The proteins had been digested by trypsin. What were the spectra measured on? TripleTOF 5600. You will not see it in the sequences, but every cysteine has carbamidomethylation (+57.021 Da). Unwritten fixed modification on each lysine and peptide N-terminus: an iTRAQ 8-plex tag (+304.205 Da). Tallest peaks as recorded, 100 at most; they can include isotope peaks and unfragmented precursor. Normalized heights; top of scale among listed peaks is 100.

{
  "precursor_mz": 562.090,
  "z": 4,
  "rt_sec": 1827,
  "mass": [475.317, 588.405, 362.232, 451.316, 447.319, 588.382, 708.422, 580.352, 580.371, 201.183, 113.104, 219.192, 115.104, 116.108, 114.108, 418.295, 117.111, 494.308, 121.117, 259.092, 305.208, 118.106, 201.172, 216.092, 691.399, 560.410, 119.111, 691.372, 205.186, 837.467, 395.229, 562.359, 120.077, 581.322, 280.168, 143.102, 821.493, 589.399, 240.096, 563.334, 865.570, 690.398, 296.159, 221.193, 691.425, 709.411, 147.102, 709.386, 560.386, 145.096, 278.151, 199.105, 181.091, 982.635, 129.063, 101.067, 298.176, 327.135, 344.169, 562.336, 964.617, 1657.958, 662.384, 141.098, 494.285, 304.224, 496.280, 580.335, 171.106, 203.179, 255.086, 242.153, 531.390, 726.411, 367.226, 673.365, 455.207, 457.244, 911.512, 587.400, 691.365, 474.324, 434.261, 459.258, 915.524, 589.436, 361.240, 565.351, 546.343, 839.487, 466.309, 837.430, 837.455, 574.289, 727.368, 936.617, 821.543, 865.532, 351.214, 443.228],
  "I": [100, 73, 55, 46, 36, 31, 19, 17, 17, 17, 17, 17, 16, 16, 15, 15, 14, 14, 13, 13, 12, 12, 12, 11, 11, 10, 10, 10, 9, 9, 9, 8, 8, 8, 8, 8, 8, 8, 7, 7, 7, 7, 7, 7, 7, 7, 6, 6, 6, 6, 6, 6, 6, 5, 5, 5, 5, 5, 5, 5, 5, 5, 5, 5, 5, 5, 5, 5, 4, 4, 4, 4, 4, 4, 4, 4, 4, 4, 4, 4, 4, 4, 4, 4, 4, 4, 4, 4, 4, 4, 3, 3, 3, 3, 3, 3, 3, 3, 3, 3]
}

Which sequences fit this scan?
1. GLLPPTVVSQQLQEK [99%]

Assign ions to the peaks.
475.317 [b2], 588.405 [b3], 362.232 [b1], 451.316 [y1], 447.319 [a2], 708.422 [y3], 580.352 [y2], 113.104 [reporter], 115.104 [reporter], 116.108 [reporter], 114.108 [reporter], 117.111 [reporter], 121.117 [reporter], 118.106 [reporter], 691.399 [y3-17], 560.410 [a3], 119.111 [reporter], 395.229 [internal-PPTV], 280.168 [internal-PTV-18], 821.493 [y4], 690.398 [y3-18], 296.159 [internal-PPT], 278.151 [internal-PPT-18], 982.635 [b7], 298.176 [internal-PTV], 964.617 [b7-18], 1657.958 [y12], 457.244 [internal-SQQL], 865.532 [b6-18], 443.228 [internal-VSQQ]

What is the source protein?
Malic enzyme (Ahy_A05g023259, A0A445D2W2), residues 79 to 93.

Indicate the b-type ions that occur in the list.
b1, b2, b3 and b7.